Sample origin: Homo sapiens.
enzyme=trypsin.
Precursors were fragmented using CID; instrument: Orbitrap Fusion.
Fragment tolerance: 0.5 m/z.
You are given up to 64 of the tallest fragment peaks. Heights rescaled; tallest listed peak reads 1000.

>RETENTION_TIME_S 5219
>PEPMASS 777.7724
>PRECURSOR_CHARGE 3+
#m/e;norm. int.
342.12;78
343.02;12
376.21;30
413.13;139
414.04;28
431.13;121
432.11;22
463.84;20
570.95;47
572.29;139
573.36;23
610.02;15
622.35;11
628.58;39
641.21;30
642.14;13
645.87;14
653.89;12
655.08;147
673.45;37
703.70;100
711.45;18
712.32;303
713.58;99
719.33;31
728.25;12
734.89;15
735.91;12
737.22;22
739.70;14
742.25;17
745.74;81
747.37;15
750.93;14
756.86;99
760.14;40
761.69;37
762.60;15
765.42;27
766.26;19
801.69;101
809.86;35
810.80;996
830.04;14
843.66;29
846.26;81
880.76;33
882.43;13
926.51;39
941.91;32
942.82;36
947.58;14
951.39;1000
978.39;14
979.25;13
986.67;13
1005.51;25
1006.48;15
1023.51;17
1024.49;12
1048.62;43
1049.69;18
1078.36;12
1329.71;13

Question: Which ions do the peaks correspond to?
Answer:
* 342.12 = b3-18
* 376.21 = y1
* 413.13 = b4-18
* 414.04 = b4-18+i
* 431.13 = b4
* 432.11 = b4+i
* 570.95 = y8^2
* 572.29 = y3
* 573.36 = y3+i
* 641.21 = b6
* 642.14 = b6+i
* 655.08 = y10^2
* 673.45 = y4
* 712.32 = b7
* 801.69 = y13-18^2
* 810.80 = y13^2
* 843.66 = y5
* 846.26 = y14^2
* 951.39 = y16^2
* 1005.51 = b10-18
* 1006.48 = b10-18+i
* 1023.51 = b10
* 1024.49 = b10+i

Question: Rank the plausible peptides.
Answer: [+42.0106]-SETAPLAPTIPAPAEK[+42.0106]TPVK[+229.1629]
Match probability: 0.99

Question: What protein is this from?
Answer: Histone H1.3 (H1-3, P16402), residues 2 to 21.